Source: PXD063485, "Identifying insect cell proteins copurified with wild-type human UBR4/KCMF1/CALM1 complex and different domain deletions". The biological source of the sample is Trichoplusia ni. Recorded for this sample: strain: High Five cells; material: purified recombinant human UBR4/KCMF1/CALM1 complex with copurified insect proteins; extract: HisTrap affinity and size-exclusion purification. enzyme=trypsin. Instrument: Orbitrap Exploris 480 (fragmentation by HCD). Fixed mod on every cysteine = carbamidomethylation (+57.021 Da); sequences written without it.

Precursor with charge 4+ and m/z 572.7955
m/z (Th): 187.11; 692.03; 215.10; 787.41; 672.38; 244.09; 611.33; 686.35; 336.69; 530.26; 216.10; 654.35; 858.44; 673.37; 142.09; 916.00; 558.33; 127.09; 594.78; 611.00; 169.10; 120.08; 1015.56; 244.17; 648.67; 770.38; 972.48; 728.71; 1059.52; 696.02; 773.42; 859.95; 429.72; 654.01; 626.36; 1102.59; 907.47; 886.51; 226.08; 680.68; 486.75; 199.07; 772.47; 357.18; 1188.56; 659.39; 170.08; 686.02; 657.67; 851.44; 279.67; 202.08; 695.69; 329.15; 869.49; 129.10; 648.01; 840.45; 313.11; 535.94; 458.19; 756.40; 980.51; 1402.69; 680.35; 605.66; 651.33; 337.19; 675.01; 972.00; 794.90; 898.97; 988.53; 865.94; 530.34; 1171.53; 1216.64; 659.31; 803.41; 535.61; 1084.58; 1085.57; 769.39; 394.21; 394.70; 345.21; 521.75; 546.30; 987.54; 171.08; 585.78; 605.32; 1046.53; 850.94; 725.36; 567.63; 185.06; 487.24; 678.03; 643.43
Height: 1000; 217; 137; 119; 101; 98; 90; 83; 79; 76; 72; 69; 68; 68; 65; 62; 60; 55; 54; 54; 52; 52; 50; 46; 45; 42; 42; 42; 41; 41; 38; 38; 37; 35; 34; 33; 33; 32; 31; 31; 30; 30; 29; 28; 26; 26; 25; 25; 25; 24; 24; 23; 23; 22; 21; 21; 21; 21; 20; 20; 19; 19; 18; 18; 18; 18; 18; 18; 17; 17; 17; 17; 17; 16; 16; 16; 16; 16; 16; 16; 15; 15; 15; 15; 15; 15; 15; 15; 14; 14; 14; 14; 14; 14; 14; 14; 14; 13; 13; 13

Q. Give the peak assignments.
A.
244.17	y2
345.21	y3
558.33	y5
279.67	y5 2+
672.38	y6
336.69	y6 2+
787.41	y7
394.21	y7 2+
858.44	y8
429.72	y8 2+
972.48	y9
486.75	y9 2+
1059.52	y10
530.26	y10 2+
1188.56	y11
594.78	y11 2+
651.33	y12 2+
535.61	y14 3+
916.00	y16 2+
611.00	y16 3+
980.51	y17 2+
654.01	y17 3+
692.03	y18 3+
215.10	b2
329.15	b3
458.19	b4
840.45	b7
129.10	y1-H2O
769.39	y7-H2O
770.38	y7-NH3
521.75	y10-NH3 2+
1171.53	y11-NH3
585.78	y11-H2O 2+
850.94	y15-NH3 2+
972.00	y17-NH3 2+
187.11	a2
202.08	internal-SN
216.10	internal-NE-CO
226.08	internal-NE-H2O
244.09	internal-NE
357.18	internal-NEL
530.34	internal-LLRF
546.30	internal-RFIE
120.08	immonium F
535.94	y14 3+ M+1
611.33	y16 3+ M+1
654.35	y17 3+ M+1
851.44	y15-NH3 2+ M+1

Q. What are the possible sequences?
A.
* DVNELLRFIESNADNGRTPK [firm]

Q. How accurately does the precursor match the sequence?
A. We calculate m/z 572.7962, so the error is -1.2 ppm.